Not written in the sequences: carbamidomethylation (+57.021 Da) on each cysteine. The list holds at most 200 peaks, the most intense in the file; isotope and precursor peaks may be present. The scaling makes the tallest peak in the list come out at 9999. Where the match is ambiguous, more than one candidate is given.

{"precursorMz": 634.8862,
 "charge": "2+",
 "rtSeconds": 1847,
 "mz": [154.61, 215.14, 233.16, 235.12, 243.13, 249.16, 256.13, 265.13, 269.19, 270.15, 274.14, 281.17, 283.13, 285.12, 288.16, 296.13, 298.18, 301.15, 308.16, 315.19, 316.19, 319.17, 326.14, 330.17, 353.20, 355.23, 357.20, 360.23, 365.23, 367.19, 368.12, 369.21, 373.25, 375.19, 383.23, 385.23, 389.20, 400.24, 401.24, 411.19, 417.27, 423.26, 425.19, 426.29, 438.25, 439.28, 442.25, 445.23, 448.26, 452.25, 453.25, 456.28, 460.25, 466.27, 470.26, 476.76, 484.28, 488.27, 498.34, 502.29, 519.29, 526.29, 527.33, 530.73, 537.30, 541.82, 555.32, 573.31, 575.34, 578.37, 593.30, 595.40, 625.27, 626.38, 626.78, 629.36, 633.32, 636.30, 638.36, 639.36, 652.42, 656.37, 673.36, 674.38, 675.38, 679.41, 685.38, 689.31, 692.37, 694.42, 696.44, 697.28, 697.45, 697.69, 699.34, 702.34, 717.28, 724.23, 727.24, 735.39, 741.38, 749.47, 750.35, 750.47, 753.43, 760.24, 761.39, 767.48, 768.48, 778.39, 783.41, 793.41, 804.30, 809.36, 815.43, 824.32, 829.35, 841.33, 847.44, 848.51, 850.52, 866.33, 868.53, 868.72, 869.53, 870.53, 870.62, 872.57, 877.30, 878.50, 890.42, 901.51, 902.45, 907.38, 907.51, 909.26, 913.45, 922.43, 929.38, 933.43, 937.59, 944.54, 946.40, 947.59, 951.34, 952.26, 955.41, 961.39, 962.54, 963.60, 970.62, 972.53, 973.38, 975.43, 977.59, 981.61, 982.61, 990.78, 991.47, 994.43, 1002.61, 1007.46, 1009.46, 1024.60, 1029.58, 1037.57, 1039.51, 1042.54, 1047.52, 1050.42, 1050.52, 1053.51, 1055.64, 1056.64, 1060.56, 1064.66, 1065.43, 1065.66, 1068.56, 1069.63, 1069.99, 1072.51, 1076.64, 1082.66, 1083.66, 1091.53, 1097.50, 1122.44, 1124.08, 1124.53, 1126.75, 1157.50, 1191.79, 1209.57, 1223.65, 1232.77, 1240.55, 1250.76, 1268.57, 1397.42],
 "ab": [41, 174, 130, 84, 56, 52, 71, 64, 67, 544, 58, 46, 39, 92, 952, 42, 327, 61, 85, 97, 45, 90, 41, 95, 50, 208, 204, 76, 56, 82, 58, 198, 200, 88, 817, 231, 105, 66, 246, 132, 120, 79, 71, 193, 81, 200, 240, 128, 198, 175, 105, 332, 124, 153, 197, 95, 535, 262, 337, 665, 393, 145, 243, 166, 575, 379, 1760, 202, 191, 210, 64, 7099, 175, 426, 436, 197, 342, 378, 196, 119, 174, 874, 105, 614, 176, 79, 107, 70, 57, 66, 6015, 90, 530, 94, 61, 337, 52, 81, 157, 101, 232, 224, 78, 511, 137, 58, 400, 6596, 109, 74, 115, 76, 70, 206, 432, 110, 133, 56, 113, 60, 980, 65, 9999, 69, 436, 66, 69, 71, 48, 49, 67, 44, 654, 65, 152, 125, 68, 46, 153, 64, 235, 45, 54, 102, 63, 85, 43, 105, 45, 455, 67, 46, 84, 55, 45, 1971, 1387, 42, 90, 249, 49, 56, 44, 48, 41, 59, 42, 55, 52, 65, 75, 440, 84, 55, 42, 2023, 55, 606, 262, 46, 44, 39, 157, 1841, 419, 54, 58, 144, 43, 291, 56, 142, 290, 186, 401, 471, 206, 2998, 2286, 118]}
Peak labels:
498.34 → y4
595.40 → y5 +P
696.44 → y6 +T
767.48 → y7 +A
868.53 → y8 +T
981.61 → y9 +L
1082.66 → y10 +T
541.82 → y10++
288.16 → b3 +SVT
401.24 → b4 +L
502.29 → b5 +T
674.38 → b7 +AT
578.37 → y5-NH3
679.41 → y6-NH3
749.47 → y7-H2O
850.52 → y8-H2O
963.60 → y9-H2O
1064.66 → y10-H2O
270.15 → b3-H2O
383.23 → b4-H2O
484.28 → b5-H2O
555.32 → b6-H2O
656.37 → b7-H2O
753.43 → b8-H2O
1076.64 → b11-H2O
373.25 → a4
298.18 → TLT-H2O internal
316.19 → TLT internal
675.38 → b7 isotope
697.45 → y6 isotope
768.48 → y7 isotope
869.53 → y8 isotope
870.53 → y8 2nd isotope
982.61 → y9 isotope
1065.66 → y10-H2O isotope
1083.66 → y10 isotope
Rank 1: SVTLTATPPLLR
Posterior probability: 99%
Modifications: none | Molecular formula: C57H101N15O17 | Theoretical neutral mass: 1267.7500 Da | Precursor error: +6.2 ppm | Backbone bonds with an ion: 7 of 11 | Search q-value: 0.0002 | Precursor neutral mass: 1267.758 Da | Termini: one end was not made by the enzyme | Stretches of unproven order: S1-V2, P9-R12

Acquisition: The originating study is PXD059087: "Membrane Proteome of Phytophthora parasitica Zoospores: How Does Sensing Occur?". The sample derives from Phytophthora nicotianae. Experimental condition: material: zoospore flagella membrane fraction; time: zoospore stage; medium: V8 liquid medium, then 2% water agar for 7 days, zoospores released in water; extract: membrane-enriched (Mem-PER), SDS-PAGE gel band in-gel tryptic digest. The protein sample was treated with trypsin for digestion. Instrument = timsTOF Pro.